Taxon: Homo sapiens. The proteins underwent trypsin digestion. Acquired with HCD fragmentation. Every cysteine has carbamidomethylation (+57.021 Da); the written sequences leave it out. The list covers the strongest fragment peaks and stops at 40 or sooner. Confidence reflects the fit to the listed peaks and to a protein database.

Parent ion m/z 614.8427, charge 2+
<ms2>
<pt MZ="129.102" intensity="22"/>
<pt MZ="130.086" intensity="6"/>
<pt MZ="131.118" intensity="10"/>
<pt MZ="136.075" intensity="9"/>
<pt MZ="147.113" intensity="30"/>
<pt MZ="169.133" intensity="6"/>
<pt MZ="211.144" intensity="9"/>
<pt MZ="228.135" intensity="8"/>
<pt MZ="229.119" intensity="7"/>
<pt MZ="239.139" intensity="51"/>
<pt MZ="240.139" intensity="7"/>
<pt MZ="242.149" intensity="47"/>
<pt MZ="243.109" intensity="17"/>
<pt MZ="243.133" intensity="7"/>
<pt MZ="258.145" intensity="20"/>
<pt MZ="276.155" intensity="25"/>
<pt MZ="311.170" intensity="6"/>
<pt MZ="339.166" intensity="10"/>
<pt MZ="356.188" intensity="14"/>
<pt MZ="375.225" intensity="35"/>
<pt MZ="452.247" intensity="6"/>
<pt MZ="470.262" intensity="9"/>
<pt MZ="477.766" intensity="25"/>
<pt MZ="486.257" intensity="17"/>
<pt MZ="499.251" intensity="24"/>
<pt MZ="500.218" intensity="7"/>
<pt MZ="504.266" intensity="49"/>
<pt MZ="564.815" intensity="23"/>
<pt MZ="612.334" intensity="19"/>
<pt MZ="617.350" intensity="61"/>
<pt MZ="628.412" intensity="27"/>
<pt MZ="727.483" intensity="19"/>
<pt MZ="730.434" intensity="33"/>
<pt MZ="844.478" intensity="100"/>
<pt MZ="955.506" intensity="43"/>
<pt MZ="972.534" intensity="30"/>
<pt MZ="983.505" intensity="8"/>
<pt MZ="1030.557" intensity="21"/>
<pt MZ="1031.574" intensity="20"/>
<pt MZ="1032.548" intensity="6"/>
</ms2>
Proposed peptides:
1) (+42.01)-TLQNILEVEK (99%)
Calculated monoisotopic mass: 1227.6711 Da; Mass error: -0.2 ppm; Share of listed intensity explained: 77%; Bonds covered: 8 of 9; Species: Homo sapiens; Measured neutral mass: 1227.671 Da; Order taken from the database: T1-L2
What each peak is: 147.113 = y1, 276.155 = y2, 375.225 = y3, 504.266 = y4, 617.350 = y5, 730.434 = y6, 844.478 = y7, 972.534 = y8, 499.251 = b4, 612.334 = b5, 129.102 = y1-H2O, 130.086 = y1-NH3, 258.145 = y2-H2O, 486.257 = y4-H2O, 955.506 = y8-NH3, 477.766 = y8-H2O++, 239.139 = b2-H2O, 228.135 = internal-NI, 229.119 = internal-EV, 242.149 = internal-LQ, 243.109 = internal-QN, 243.133 = internal-LE, 470.262 = internal-NILE